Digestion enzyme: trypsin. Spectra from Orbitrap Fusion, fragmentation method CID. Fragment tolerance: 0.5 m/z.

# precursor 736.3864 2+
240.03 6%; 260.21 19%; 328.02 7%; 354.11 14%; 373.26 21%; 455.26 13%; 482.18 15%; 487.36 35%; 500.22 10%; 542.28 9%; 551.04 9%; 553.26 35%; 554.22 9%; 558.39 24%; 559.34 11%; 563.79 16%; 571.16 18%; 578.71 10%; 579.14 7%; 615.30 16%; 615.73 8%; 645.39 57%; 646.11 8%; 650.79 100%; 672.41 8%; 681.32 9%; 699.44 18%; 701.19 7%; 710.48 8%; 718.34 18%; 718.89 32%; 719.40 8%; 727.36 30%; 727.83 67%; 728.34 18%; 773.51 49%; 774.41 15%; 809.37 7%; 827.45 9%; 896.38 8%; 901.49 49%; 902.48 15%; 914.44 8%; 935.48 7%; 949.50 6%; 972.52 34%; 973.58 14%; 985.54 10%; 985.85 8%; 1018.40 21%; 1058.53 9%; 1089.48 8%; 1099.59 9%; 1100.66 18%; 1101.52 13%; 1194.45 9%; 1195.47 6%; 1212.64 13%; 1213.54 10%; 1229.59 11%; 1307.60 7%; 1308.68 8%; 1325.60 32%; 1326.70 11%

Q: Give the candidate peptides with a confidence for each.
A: EIEQAQQSANLLK
ID confidence: firm
Could also be: n/a

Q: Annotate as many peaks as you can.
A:
* 645.39 = y6
* 901.49 = y8
* 773.51 = y7
* 487.36 = y4
* 553.26 = b5-H2O
* 972.52 = y9
* 1325.60 = b12
* 727.36 = parent-H2O(2+)
* 558.39 = y5
* 373.26 = y3
* 260.21 = y2
* 571.16 = b5
* 699.44 = b6
* 1100.66 = y10
* 615.30 = y11(2+)
* 774.41 = y7 isotope
* 482.18 = b4-H2O
* 902.48 = y8 isotope
* 354.11 = b3-H2O
* 973.58 = y9 isotope
* 1101.52 = y10 isotope
* 1212.64 = b11 or y11-NH3
* 1229.59 = y11
* 559.34 = y5 isotope
* 1326.70 = b12 isotope
* 985.54 = b9
* 500.22 = b4
* 1099.59 = b10
* 551.04 = y10(2+)
* 681.32 = b6-H2O
* 827.45 = b7
* 914.44 = b8
* 896.38 = b8-H2O
* 1308.68 = b12-NH3
* 1307.60 = b12-H2O
* 809.37 = b7-H2O

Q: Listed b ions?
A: b4, b5, b6, b7, b8, b9, b10 and b12.

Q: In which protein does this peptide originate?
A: 5'-nucleotidase (AB1Y20_014542, A0AB34IDD7), residues 417 to 429.

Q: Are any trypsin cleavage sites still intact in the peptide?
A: Count: 0.

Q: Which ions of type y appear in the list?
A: y2, y3, y4, y5, y6, y7, y8, y9, y10 and y11.